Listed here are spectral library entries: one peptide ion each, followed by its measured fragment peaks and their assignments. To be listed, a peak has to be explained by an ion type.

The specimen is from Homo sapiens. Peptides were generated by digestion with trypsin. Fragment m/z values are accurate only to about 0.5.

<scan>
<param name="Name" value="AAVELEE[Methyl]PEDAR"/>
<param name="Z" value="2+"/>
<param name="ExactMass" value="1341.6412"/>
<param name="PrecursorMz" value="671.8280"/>
<masses>246.24 371.29 456.37 484.24 551.42 569.28 587.32 588.36 600.80 613.35 662.65 730.34 731.31 738.38 756.41 757.33 859.40 860.43 972.47 973.53 1097.67 1101.52 1102.60</masses>
<heights>5 7 5 22 6 5 100 19 23 41 27 81 16 4 55 17 68 19 26 12 5 12 6</heights>
<assignment>"y2" "b4" "a5" "b5" "y9^2" "y5-18" "y5" "y5 13C" "y10^2" "b6" "precursor-18^2" "y6" "y6 13C" "b7-18" "b7" "b7 13C" "y7" "y7 13C" "y8" "y8 13C" "b10" "y9" "y9 13C"</assignment>
</scan>
How sure: probable